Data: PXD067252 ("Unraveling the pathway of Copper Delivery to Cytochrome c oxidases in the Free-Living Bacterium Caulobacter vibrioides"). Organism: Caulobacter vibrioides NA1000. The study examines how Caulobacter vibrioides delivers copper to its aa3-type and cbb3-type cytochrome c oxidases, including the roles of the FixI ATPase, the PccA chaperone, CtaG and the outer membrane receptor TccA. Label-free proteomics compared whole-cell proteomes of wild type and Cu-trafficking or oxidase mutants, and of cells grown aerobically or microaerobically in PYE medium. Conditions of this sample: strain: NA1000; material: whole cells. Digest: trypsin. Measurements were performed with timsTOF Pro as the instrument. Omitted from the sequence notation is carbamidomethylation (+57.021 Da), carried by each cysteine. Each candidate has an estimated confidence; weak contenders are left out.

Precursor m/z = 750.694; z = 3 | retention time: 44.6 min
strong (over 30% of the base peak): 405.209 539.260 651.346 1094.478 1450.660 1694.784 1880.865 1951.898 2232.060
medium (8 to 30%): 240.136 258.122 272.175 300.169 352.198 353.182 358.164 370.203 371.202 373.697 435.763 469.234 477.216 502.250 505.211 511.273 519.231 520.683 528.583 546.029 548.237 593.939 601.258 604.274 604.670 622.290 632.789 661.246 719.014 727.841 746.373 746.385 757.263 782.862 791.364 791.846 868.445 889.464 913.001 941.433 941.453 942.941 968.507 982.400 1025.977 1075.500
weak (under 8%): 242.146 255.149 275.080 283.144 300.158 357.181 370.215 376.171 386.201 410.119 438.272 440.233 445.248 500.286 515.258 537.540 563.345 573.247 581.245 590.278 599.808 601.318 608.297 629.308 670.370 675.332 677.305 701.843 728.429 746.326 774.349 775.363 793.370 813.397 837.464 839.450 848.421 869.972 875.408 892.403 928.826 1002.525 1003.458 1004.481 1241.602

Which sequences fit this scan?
{"QAVAWLMPFMEAEKEGQER": "99%"}

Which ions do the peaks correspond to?
352.198 b4-H2O
353.182 b4-NH3
370.203 b4
373.697 y6++
502.250 internal AWLM
505.211 internal PFME
539.260 b5-NH3
601.258 y5-NH3
677.305 y11++
746.385 y6
791.364 y13++
875.408 y7
1025.977 y17++
1075.500 y9
1450.660 y12
1694.784 y14
1880.865 y15
1951.898 y16

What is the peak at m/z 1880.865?
m/z 1880.865 represents y15, namely the last 15 residues (WLMPFMEAEKEGQER), charge 1+.

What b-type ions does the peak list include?
b4.